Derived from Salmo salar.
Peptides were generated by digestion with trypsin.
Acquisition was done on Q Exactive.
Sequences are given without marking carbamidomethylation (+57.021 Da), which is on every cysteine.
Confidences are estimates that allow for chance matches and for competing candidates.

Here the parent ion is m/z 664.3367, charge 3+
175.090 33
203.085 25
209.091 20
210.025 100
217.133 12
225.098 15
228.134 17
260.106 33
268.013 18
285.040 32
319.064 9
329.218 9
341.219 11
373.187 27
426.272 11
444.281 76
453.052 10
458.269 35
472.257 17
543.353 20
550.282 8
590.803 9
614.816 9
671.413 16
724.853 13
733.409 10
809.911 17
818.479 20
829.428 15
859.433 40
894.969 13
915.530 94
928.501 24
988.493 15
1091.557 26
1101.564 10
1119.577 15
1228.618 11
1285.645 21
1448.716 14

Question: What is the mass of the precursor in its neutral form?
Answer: M = (m/z − 1.00728) × 3 = 1989.988 Da.

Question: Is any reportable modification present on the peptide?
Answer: No.

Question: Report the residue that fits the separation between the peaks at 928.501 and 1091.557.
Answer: gap=163.056; residue=tyrosine (Y); residue mass=163.063

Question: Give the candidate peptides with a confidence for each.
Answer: MAGLGLYGHYVRPHVGTY
Conf.: firm, 99%

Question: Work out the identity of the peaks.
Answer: 829.428: y7+; 928.501: y8+; 1091.557: y9+; 1228.618: y10+; 614.816: y10++; 1285.645: y11+; 1448.716: y12+; 724.853: y12++; 809.911: y14++; 894.969: y16++; 203.085: b2+; 260.106: b3+; 373.187: b4+; 175.090: a2+; 228.134: internal GLG; 341.219: internal GLGL